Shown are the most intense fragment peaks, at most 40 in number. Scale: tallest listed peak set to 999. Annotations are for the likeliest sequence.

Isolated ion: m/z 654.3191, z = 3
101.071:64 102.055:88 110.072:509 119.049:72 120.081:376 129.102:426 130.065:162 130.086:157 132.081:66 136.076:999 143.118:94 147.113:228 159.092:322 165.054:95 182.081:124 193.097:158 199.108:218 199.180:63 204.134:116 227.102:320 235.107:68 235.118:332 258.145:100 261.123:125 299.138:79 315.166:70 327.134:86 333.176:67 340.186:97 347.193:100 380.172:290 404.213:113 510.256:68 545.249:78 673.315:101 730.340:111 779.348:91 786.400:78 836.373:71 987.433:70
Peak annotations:
* 136.08 = Y immonium
* 110.07 = H immonium
* 129.10 = y1-H2O+
* 120.08 = F immonium
* 235.12 = b2+
* 380.17 = b3-H2O+
* 147.11 = y1+
* 130.09 = y1-NH3+
* 261.12 = internal PY
* 673.32 = y5+
* 258.15 = y2-H2O+
* 347.19 = y3+
* 779.35 = b6+
* 102.06 = E immonium
* 327.13 = internal YY
* 299.14 = internal YY-CO
* 786.40 = y6+
* 545.25 = b4+
* 510.26 = y4+
* 235.11 = internal YA
Call: HPYFYAPE[Carbamidomethyl]LLYYAEK (tentative); HPYFYAPELLYYAE[Carbamidomethyl]K (doubtful)

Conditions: Source species: Rattus norvegicus. Experimental condition: method: nanoLC-MS/MS, data-dependent acquisition, label-free. Peptides were generated by digestion with trypsin.